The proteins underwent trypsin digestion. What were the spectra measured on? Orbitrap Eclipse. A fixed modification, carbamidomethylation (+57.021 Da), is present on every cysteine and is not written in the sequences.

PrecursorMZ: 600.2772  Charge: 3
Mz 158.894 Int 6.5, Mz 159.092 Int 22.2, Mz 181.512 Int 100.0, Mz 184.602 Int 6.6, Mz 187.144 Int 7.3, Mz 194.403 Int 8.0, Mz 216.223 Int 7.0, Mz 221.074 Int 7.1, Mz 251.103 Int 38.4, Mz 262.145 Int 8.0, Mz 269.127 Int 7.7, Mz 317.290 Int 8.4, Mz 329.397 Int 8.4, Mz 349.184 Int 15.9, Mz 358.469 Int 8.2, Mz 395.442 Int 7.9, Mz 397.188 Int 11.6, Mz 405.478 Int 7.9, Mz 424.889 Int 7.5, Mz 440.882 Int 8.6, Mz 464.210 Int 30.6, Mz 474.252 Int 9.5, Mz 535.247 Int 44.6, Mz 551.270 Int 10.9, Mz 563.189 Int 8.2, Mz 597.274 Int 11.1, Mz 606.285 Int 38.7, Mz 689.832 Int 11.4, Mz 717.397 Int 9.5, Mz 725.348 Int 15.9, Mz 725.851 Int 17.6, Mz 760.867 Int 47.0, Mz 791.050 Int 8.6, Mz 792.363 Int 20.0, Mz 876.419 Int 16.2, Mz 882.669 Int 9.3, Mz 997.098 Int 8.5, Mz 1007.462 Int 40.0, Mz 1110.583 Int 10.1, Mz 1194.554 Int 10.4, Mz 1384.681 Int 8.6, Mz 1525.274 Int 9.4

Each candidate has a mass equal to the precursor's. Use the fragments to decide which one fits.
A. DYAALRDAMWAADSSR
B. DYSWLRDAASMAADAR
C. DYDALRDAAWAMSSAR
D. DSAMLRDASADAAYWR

Answer: A

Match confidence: secure, 99%
Peak annotations: y3 (349.184), y4 (464.210), y5 (535.247), y6 (606.285), y7 (792.363), y12^2+ (689.832), y13^2+ (725.348), y14^2+ (760.867), b8 (876.419), b9 (1007.462), b10^2+ (597.274), a2 (251.103), imm(W) (159.092), y13^2+ M+1 (725.851)